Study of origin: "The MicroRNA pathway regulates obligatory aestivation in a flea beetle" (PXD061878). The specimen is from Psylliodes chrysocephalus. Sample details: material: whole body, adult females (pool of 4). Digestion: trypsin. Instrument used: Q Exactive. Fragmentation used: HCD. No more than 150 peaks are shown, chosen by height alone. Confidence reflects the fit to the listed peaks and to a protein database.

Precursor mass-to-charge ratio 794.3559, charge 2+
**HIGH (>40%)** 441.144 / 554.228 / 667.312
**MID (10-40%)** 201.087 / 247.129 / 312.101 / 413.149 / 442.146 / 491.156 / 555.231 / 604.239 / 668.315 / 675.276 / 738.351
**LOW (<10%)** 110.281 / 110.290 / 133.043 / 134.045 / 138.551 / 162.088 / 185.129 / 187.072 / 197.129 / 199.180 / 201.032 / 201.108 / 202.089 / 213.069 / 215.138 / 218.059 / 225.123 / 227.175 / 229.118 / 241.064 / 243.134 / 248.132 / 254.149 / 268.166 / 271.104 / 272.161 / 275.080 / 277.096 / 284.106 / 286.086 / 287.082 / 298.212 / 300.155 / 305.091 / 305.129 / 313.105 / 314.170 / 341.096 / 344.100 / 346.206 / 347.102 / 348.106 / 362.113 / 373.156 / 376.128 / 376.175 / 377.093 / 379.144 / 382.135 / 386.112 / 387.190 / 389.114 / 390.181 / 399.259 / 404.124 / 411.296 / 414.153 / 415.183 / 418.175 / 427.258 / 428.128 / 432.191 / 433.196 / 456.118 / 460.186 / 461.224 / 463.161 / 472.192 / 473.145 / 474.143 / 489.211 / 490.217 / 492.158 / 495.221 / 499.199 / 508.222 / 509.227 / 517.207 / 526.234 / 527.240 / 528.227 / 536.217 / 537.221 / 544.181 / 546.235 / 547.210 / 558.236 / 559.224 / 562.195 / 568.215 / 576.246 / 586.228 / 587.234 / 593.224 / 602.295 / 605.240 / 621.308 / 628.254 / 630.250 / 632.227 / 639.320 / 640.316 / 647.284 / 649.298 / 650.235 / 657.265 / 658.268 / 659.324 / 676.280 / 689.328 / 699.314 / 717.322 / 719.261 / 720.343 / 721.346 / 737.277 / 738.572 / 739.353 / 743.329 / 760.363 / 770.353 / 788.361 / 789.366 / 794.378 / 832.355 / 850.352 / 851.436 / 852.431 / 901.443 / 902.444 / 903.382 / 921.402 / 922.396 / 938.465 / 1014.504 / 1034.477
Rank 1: C[Pyro-carbamidomethyl]PAELIAISGC[Carbamidomethyl]GELD
Match probability: 75%
Alternatives: other (confidence 25%)
Precursor neutral mass: 1586.697 Da
Peak labels: imm. C(cam) = 133.043, y1 = 134.045, internal-IA = 185.129, internal-GE = 187.072, internal-LI-CO = 199.180, internal-AE = 201.087, internal-AE isotope = 202.089, a2 = 213.069, internal-EL-CO = 215.138, internal-GC[Carbamidomethyl] = 218.059, internal-EL-H2O = 225.123, internal-LI = 227.175, y2-H2O = 229.118, b2 = 241.064, internal-EL = 243.134, y2 = 247.129, y2 isotope = 248.132, internal-AIS-H2O = 254.149, internal-AIS = 272.161, internal-GC[Carbamidomethyl]G = 275.080, a3 = 284.106, internal-SGC[Carbamidomethyl]-H2O = 287.082, internal-LIA = 298.212, internal-GEL = 300.155, internal-SGC[Carbamidomethyl] = 305.091, b3 = 312.101, b3 isotope = 313.105, internal-AEL = 314.170, internal-C[Carbamidomethyl]GE = 347.102, internal-C[Carbamidomethyl]GE isotope = 348.106, internal-SGC[Carbamidomethyl]G = 362.113, y3 = 376.175, internal-GC[Carbamidomethyl]GE = 404.124, internal-LIAI = 411.296, a4 = 413.149, a4 isotope = 414.153, y4-H2O = 415.183, internal-ISGC[Carbamidomethyl] = 418.175, internal-AELI = 427.258, y4 = 433.196, b4 = 441.144, b4 isotope = 442.146, internal-C[Carbamidomethyl]GEL = 460.186, a5 = 526.234, a5 isotope = 527.240, b5-H2O = 536.217, b5-H2O isotope = 537.221, b5 = 554.228, b5 isotope = 555.231, y5 = 593.224, a6 = 639.320, b6-H2O = 649.298, b6 = 667.312, b6 isotope = 668.315, y7-H2O = 719.261, b7-H2O = 720.343, y7 = 737.277, b7 = 738.351, b7 isotope = 739.353, y8-H2O = 832.355, b8 = 851.436, y9-H2O = 903.382, y9 = 921.402, b9 = 938.465, y10 = 1034.477